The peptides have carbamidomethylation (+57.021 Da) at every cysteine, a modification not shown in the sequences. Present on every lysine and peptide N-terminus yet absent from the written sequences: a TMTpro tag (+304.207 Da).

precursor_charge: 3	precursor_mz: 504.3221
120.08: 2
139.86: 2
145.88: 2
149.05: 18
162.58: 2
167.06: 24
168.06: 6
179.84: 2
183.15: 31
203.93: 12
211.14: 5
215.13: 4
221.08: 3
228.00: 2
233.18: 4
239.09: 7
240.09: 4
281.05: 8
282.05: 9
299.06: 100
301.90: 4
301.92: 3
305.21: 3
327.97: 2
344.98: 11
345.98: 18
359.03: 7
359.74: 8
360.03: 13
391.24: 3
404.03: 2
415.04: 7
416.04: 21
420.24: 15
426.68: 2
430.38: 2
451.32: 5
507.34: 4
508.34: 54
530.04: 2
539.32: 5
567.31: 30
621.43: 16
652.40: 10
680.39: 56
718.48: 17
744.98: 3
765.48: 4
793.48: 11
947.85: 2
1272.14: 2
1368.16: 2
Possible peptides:
1. DFLIPIGK	high
Mods: only the fixed ones
Explained intensity: 40%
Bonds covered: 7 of 7
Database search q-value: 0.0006
Stretches of unproven order: none
Peaks accounted for: y1 (451.32) | y2 (508.34) | y3 (621.43) | y4 (718.48) | y4^2 (359.74) | b1 (420.24) | b2 (567.31) | b3 (680.39) | b4 (793.48) | a2 (539.32) | a3 (652.40) | a4 (765.48) | imm. F (120.08) | intact tag (305.21)

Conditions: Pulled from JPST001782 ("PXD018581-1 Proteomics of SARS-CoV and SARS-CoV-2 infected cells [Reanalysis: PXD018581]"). Recorded for this sample: organism: Homo sapiens; strain: H1299; material: cells. Proteins were cut into peptides with trypsin. Spectrometer: Q Exactive HF-X.